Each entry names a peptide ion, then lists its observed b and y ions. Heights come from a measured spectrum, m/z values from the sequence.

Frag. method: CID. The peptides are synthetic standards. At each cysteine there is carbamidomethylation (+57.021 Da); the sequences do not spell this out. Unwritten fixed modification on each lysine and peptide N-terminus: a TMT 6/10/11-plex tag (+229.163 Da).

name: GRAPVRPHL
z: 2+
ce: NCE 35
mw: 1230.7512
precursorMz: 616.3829
      m/z       int annotation
  269.161        21        y2
  287.192        11        b1
  366.214        63        y3
  433.780       189      b6++
  443.293       137        b2
  473.291       211      y8++
  482.306        42      b7++
  514.330        42        b3
  522.315        42        y4
  550.836      1000      b8++
  710.451        32        b5
  718.436        74        y6
  789.473       158        y7
  866.552       105        b6

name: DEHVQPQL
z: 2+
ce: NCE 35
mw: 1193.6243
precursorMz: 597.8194
      m/z       int annotation
  260.160        30        y2
  345.197        30        b1
  355.687        20      b4++
  357.213       720        y3
  419.716       170      b5++
  468.243        70      b6++
  474.240        20        b2
  485.272        50        y4
  532.272       260      b7++
  611.299        80        b3
  710.367       230        b4
  838.426      1000        b5
  850.442        10        y7

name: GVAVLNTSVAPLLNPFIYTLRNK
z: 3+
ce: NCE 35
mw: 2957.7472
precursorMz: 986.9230
      m/z       int annotation
  287.192        20        b1
  376.276        60        y1
  386.260       120        b2
  430.779        10      y5++
  457.297       220        b3
  490.319        60        y2
  512.311        30      y6++
  556.366       420        b4
  568.853        20      y7++
  642.387        20      y8++
  646.420        40        y3
  669.450       300        b5
  690.914       300      y9++
  747.935       120     y10++
  759.504        50        y4
  783.493       220        b6
  804.477        60     y11++
  860.552       120        y5
  884.540       160        b7
  909.546      1000     y13++
  945.064       620     y14++
  971.572       160        b8
  994.598        40     y15++
 1023.615       150        y6
 1038.114       260     y16++
 1070.641       210        b9
 1088.638       180     y17++
 1136.699       140        y7
 1141.678       630       b10
 1145.660       380     y18++
 1202.202       240     y19++
 1235.225        50     b21++
 1238.731        20       b11
 1251.736       170     y20++
 1283.767        50        y8
 1287.255       260     y21++
 1292.247        50     b22++
 1336.789        50     y22++
 1351.815        70       b12
 1380.820       500        y9
 1464.899        60       b13
 1494.863       270       y10
 1578.942       100       b14
 1607.947        70       y11
 1721.031        30       y12
 1818.084       260       y13
 1889.121        70       y14

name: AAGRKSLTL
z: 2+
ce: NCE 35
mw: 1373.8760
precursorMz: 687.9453
      m/z       int annotation
  301.207       100        b1
  372.244        70        b2
  429.266        40        b3
  471.816        50      b5++
  473.816        10      y6++
  502.327        30      y7++
  515.332       120      b6++
  537.845        60      y8++
  571.874       220      b7++
  585.367        90        b4
  622.398      1000      b8++
  790.524       120        y5
  946.625        20        y6
 1003.646        70        y7
 1074.683       110        y8
 1142.741        10        b7